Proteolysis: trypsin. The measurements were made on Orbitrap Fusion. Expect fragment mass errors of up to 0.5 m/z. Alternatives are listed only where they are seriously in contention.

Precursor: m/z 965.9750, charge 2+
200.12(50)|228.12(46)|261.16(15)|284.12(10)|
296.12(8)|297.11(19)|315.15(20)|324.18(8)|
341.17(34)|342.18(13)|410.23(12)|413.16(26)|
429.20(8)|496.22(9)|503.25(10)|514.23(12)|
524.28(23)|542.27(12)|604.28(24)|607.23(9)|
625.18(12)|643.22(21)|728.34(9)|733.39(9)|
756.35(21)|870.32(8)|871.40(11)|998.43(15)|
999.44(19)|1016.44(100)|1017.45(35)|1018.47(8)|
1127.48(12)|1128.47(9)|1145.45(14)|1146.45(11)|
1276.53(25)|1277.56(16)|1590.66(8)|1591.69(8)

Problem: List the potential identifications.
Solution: NLINSLMEPGEETELNK (prob. 99%)

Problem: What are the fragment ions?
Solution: 200.12 = a2+, 228.12 = b2+, 261.16 = y2+, 324.18 = b3-NH3+, 341.17 = b3+, 503.25 = y4+, 514.23 = a5+, 524.28 = b5-H2O+, 542.27 = b5+, 604.28 = y5+, 733.39 = y6+, 998.43 = y9-H2O+, 999.44 = y9-NH3+, 1016.44 = y9+, 1017.45 = y9+ M+1, 1127.48 = y10-H2O+, 1145.45 = y10+, 1146.45 = y10+ M+1, 1276.53 = y11+, 1277.56 = y11+ M+1, 1590.66 = y14+, 1591.69 = y14+ M+1

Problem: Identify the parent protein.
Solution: Methyltransferase type 12 (Tery_1776, Q114N9), residues 260 to 276.